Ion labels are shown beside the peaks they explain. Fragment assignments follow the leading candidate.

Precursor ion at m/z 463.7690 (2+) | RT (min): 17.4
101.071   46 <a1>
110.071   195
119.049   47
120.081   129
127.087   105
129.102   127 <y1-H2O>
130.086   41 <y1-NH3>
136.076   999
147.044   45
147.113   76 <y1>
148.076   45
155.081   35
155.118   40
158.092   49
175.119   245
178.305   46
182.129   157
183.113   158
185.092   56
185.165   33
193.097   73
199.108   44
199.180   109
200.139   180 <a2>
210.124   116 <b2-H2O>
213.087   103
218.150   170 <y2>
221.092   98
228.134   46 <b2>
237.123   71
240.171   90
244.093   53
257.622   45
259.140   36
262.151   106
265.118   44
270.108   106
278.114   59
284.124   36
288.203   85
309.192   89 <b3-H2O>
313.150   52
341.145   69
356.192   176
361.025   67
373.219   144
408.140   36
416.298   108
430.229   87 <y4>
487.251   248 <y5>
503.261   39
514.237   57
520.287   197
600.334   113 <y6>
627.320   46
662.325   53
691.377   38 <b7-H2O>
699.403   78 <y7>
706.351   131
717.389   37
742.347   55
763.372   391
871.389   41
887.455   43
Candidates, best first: {"QVVLGPDAK": 0.99}
Molecular formula: C41H71N11O13; Mass error: +0.2 ppm; Bond coverage: 6 of 8; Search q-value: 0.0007; Species: Scylla paramamosain; Order taken from the database: Q1-V2, P6-D7

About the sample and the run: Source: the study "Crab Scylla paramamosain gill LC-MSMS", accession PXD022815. Taxon: Scylla paramamosain. Proteins were cut into peptides with trypsin. Fragmentation was carried out by HCD, with Orbitrap Fusion Lumos as the instrument.